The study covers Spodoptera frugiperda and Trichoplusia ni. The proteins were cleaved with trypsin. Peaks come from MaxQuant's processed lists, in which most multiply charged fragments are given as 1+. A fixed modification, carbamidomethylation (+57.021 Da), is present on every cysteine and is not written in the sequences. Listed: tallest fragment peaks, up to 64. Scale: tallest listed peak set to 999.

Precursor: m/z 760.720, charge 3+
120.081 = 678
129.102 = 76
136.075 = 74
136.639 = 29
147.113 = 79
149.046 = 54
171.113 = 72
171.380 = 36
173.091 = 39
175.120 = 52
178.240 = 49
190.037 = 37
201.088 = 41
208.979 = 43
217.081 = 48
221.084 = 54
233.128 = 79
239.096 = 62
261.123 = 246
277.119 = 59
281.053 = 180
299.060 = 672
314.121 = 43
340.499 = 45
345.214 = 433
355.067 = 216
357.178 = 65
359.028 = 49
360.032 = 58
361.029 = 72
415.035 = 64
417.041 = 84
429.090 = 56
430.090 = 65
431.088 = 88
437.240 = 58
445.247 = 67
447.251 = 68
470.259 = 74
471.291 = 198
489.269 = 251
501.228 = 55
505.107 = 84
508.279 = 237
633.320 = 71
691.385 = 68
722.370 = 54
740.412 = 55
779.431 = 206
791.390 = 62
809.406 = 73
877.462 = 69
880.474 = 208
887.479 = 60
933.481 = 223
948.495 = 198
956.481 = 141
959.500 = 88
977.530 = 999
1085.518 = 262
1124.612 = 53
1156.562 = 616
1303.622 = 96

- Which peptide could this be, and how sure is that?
    KYTDLTSFEAFPTSAIYPTK: confident

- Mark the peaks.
  120.081  imm F
129.102  y_1-H2O
136.075  imm Y
147.113  y_1
173.091  internal EA-CO
201.088  internal EA
217.081  internal TD
233.128  internal YP-CO
261.123  internal YP
277.119  internal FE
345.214  y_3
357.178  internal PTSA
445.247  internal AIYP
470.259  internal PTSAI
489.269  y_9 2+
508.279  y_4
722.370  b_6
779.431  y_7
791.390  b_7-H2O
809.406  b_7
880.474  y_8
956.481  b_8
977.530  y_9
1085.518  b_9
1124.612  y_10
1156.562  b_10
1303.622  b_11

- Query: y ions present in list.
  y1, y3, y4, y7, y8, y9 and y10.

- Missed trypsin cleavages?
  Cleavage did not occur after K1; the total is 1.

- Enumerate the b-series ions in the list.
  b6, b7, b8, b9, b10 and b11.

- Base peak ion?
  The m/z 977.530 peak is y_9, meaning the last 9 residues (PTSAIYPTK), charge 1+.